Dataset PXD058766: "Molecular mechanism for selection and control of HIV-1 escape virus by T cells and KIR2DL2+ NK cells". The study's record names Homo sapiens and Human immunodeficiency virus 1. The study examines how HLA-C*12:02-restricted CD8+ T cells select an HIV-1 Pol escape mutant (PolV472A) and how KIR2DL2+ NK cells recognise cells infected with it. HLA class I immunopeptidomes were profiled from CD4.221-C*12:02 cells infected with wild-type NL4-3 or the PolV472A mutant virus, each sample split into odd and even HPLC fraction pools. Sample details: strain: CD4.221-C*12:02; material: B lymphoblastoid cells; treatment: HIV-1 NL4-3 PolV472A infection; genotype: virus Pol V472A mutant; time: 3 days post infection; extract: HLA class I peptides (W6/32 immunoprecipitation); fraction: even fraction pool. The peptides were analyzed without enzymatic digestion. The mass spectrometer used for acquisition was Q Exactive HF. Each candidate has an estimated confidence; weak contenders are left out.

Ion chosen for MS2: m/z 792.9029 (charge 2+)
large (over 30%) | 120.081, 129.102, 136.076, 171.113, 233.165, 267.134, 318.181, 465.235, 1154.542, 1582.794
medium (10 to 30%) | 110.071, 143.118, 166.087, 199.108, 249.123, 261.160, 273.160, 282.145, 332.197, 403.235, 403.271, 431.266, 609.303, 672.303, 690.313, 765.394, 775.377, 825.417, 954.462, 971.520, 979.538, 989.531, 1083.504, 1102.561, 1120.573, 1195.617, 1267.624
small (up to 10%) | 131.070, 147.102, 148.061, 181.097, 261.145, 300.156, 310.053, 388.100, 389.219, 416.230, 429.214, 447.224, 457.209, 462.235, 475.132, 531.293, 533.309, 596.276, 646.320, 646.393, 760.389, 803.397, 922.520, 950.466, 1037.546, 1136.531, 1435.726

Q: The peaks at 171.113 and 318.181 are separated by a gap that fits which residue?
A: A gap of 147.068 fits phenylalanine (F), residue mass 147.068.

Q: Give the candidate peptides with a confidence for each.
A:
1) VAFIAEEKTMPTTF 99%

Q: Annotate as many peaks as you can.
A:
ion	m/z
immonium F	120.081
a2	143.118
y1	166.087
b2	171.113
PT-H2O internal	181.097
PT internal	199.108
FI-CO internal	233.165
y2-H2O	249.123
FI internal	261.160
y2	267.134
PTT-H2O internal	282.145
PTT internal	300.156
b3	318.181
AFI internal	332.197
AFIA internal	403.235
a4	403.271
b4	431.266
y4-H2O	447.224
y4	465.235
y5	596.276
b7	760.389
y7	825.417
y8	954.462
b9-H2O	971.520
b9	989.531
y9	1083.504
b10-H2O	1102.561
b10	1120.573
y10-H2O	1136.531
y10	1154.542
y11	1267.624

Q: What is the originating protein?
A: Asparagine synthetase domain-containing protein 1 (ASNSD1, Q9NWL6, Homo sapiens), residues 354 to 367.

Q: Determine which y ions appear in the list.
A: y1, y2, y4, y5, y7, y8, y9, y10 and y11.